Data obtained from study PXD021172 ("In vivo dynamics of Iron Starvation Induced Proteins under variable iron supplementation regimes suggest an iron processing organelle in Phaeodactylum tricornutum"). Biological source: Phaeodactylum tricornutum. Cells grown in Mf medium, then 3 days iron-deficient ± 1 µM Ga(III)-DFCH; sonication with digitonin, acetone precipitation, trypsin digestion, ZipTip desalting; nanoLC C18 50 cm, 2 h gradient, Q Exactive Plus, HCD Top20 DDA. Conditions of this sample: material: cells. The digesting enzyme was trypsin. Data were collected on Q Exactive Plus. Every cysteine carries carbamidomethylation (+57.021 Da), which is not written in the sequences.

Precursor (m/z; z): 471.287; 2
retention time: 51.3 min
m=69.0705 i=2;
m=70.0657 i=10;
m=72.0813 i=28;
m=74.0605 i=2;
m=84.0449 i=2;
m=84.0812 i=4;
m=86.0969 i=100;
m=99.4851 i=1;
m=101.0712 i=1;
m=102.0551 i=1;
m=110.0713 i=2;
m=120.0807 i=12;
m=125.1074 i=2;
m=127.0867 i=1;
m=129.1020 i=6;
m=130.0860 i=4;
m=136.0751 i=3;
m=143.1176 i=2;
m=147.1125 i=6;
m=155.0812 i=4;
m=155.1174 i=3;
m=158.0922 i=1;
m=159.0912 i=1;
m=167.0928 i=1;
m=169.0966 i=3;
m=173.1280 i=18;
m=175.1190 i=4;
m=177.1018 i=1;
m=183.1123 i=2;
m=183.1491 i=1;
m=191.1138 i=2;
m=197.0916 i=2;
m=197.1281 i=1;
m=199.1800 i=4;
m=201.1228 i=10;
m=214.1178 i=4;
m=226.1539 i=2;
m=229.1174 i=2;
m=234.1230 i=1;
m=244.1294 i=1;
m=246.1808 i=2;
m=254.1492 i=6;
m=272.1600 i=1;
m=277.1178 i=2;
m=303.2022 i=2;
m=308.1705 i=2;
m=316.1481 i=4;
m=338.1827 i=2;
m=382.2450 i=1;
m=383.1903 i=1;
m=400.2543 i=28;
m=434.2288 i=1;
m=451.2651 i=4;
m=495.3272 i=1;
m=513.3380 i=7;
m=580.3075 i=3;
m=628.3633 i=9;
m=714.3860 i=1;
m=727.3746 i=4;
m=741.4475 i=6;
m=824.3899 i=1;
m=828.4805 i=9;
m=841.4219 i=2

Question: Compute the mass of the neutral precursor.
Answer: Multiplying (m/z − 1.00728) by 2 gives a neutral mass of 940.559 Da.

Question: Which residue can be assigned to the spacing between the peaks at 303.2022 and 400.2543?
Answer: The separation is 97.0521, consistent with proline (P) at residue mass 97.0528.

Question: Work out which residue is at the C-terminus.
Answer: Lysine, symbol K.

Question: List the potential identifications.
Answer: {"LSIDLPGVK": "99%"}

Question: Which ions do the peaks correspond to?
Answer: 147.11 [y1], 246.18 [y2], 303.20 [y3], 400.25 [y4], 513.34 [y5], 628.36 [y6], 741.45 [y7], 828.48 [y8], 201.12 [b2], 129.10 [y1-H2O], 130.09 [y1-NH3], 382.25 [y4-H2O], 183.11 [b2-H2O], 173.13 [a2], 127.09 [internal-PG-CO], 155.08 [internal-PG], 229.12 [internal-ID], 254.15 [internal-PGV], 316.15 [internal-SID], 383.19 [internal-DLPG], 70.07 [imm P], 72.08 [imm V], 84.08 [imm K-NH3], 86.10 [imm L/I]

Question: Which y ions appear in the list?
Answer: y1, y2, y3, y4, y5, y6, y7 and y8.

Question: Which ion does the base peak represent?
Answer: At m/z 86.0969: imm L/I, corresponding to the immonium ion of leucine or isoleucine.

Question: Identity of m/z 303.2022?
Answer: m/z 303.2022 is labelled y3, which refers to the last 3 residues (GVK), charge 1+.

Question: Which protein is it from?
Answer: Heat shock protein Hsp20 (HSP20B, B5Y4C1), residues 129 to 137.